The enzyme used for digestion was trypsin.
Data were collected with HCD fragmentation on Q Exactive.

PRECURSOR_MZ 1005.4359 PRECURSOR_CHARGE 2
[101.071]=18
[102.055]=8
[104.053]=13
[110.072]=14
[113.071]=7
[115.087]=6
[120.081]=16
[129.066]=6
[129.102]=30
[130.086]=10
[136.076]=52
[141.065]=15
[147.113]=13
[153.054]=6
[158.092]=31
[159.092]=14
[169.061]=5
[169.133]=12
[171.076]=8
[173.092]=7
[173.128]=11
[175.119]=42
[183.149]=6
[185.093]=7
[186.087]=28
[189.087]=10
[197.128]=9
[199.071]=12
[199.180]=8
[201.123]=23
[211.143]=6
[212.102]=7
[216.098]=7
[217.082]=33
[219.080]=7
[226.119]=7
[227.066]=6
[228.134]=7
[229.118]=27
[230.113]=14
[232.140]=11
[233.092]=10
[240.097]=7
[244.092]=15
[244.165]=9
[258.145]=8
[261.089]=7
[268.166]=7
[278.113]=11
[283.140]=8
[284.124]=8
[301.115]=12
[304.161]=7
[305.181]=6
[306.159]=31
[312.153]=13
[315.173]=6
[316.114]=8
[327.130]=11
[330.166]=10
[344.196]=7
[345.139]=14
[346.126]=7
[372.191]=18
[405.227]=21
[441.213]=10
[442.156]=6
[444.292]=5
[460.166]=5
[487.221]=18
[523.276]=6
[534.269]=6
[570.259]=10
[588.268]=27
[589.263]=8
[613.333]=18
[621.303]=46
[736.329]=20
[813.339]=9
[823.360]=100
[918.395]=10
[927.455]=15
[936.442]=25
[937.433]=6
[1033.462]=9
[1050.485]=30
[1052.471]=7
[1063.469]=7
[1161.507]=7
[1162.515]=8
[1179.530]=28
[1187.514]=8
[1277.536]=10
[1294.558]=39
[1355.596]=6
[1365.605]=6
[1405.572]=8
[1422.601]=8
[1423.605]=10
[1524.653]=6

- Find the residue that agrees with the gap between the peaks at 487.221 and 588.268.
  Here the gap is 101.047, a match for threonine (T) with its residue mass of 101.048.

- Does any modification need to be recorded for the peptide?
  Yes, the peptide is modified: cyclisation to pyroglutamate on the N-terminus.

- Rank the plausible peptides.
  (-17.03)-QFLDTQDENISDSEVMR (highly likely)

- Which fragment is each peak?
  immonium Q = 101.071; immonium E = 102.055; immonium M = 104.053; immonium F = 120.081; y1-NH3 = 158.092; int IS-CO = 173.128; y1 = 175.119; int DT-CO = 189.087; int DT-H2O = 199.071; int IS = 201.123; int TQ-H2O = 212.102; int QD-CO = 216.098; int DT = 217.082; int NI = 228.134; int LD = 229.118; int TQ = 230.113; int QD = 244.092; y2 = 306.159; int LDT-H2O = 312.153; int DTQ-H2O = 327.130; int LDT = 330.166; a3 = 344.196; int DTQ = 345.139; b3 = 372.191; y3 = 405.227; int DTQD = 460.166; b4 = 487.221; y4 = 534.269; b5-H2O = 570.259; b5 = 588.268; y5 = 621.303; y6 = 736.329; b7-H2O = 813.339; y7 = 823.360; y8 = 936.442; y9-NH3 = 1033.462; y9 = 1050.485; y10 = 1179.530; b10 = 1187.514; y11-NH3 = 1277.536; y11 = 1294.558